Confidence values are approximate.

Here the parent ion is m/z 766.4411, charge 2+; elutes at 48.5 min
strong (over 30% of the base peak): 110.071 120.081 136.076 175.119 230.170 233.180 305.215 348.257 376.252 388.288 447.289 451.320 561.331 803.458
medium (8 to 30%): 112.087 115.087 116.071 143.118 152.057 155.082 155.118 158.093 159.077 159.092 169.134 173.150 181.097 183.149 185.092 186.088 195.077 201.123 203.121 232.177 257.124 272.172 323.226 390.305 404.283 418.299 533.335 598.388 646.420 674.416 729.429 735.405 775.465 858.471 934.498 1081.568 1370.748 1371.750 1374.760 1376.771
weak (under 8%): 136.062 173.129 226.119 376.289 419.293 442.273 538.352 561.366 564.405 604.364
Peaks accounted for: 120.081 (Imm-F), 305.215 (cleaved tag), 348.257 (a1), 376.252 (b1), 419.293 (a2), 447.289 (b2), 451.320 (y1), 533.335 (a3), 561.331 (b3), 598.388 (y2), 646.420 (a4), 674.416 (b4), 729.429 (y3), 775.465 (a5), 803.458 (b5), 858.471 (y4), 934.498 (b6), 1081.568 (b7)
Proposed peptide: (+304.21)-AANLEMFK(+304.21) [0.99]
PTMs: a TMTpro tag on the N-terminus and a TMTpro tag on K8
Precursor mass error: -3.2 ppm
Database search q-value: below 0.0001
Taxon: Homo sapiens
Residues whose order the peaks leave open: none

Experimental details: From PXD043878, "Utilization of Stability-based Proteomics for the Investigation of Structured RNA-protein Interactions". The specimen is from Homo sapiens. The peptides come from proteins digested with trypsin. Acquisition: HCD on Orbitrap Exploris 480.